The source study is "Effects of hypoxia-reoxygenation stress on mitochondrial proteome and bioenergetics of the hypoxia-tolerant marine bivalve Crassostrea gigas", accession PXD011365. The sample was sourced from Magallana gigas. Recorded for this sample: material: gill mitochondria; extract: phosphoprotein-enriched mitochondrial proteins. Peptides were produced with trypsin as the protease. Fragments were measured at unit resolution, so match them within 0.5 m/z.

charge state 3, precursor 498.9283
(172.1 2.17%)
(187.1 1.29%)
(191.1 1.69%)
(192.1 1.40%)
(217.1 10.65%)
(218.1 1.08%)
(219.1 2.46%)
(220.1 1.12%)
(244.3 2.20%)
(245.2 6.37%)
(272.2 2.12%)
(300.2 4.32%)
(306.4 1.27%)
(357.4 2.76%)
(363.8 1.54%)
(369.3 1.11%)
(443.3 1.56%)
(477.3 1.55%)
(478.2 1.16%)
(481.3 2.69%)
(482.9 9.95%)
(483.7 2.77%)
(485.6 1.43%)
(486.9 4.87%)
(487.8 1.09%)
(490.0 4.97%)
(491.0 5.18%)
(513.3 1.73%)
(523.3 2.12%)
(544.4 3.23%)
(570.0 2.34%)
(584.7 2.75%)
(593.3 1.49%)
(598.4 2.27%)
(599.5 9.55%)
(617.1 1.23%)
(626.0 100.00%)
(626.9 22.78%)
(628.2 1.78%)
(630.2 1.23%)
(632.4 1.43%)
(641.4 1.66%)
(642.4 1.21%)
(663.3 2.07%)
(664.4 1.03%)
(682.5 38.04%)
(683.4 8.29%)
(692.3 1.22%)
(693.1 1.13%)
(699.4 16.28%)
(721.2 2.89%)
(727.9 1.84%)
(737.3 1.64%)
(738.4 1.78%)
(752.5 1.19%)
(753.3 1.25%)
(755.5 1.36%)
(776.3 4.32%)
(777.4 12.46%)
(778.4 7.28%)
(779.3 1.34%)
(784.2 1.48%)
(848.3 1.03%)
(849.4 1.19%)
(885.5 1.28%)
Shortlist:
1. MLYDMDKGALPLK, confident, 99%
Calculated monoisotopic mass: 1493.7622 Da | Explained intensity: 50% | Cleavages seen: 6 of 12 | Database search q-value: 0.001 | Neutral mass: 1493.763 Da
Peak annotations:
217.1	a2
245.2	b2
357.4	y3
486.9	y9++
523.3	b4
544.4	y10++
570.0	b10++
598.4	y6
626.0	y11++
682.5	y12++